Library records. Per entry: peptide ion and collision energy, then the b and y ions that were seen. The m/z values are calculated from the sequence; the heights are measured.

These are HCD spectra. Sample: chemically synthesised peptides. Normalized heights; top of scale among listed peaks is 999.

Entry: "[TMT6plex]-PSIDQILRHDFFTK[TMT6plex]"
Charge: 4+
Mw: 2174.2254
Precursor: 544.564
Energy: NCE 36
mzs: [239.17, 312.70, 376.28, 414.26, 430.59, 468.93, 477.32, 512.28, 517.95, 527.34, 576.85, 590.33, 624.39, 642.37, 645.38, 646.87, 702.89, 703.41, 767.44, 770.42, 776.43, 824.95, 849.96, 883.51, 886.49, 996.59, 1023.55]
intensities: [40, 10, 519, 400, 20, 280, 999, 20, 50, 250, 150, 50, 410, 500, 80, 260, 699, 999, 60, 300, 160, 50, 20, 50, 30, 10, 20]
label: ["y2++", "y3++", "y1", "b2", "b9+++", "b10+++", "y2", "y6++", "b11+++", "b3", "b8++", "y7++", "y3", "b4", "b9++", "y8++", "b10++", "y9++", "y10++", "b5", "b11++", "y11++", "b12++", "b6", "y5", "b7", "y6"]

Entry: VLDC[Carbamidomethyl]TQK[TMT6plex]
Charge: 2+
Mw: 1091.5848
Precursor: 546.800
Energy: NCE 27
mzs: [213.16, 328.19, 376.28, 383.21, 440.72, 497.27, 504.33, 589.27, 605.38, 717.32, 765.41, 880.44, 993.52]
intensities: [490, 380, 689, 290, 470, 370, 849, 70, 749, 50, 340, 999, 40]
label: ["b2", "b3", "y1", "y4++", "y5++", "y6++", "y2", "b5", "y3", "b6", "y4", "y5", "y6"]

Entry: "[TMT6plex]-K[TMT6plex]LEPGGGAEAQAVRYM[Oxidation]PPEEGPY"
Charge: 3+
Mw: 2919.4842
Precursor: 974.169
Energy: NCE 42
mzs: [182.08, 279.13, 294.22, 336.16, 350.76, 415.28, 463.81, 492.32, 520.83, 549.34, 584.86, 587.43, 649.38, 684.90, 691.29, 700.51, 748.93, 784.45, 788.35, 829.55, 833.98, 912.03, 983.63, 993.56, 1097.67, 1168.71, 1297.75]
intensities: [70, 999, 160, 170, 130, 569, 60, 80, 110, 270, 210, 519, 390, 200, 60, 190, 240, 160, 230, 420, 40, 140, 20, 60, 20, 20, 50]
label: ["y1", "y2", "b1++", "y3", "b2++", "b3++", "b4++", "b5++", "b6++", "b7++", "b8++", "b1", "b9++", "b10++", "y6", "b2", "b11++", "b12++", "y7", "b3", "b13++", "b14++", "b5", "b15++", "b7", "b8", "b9"]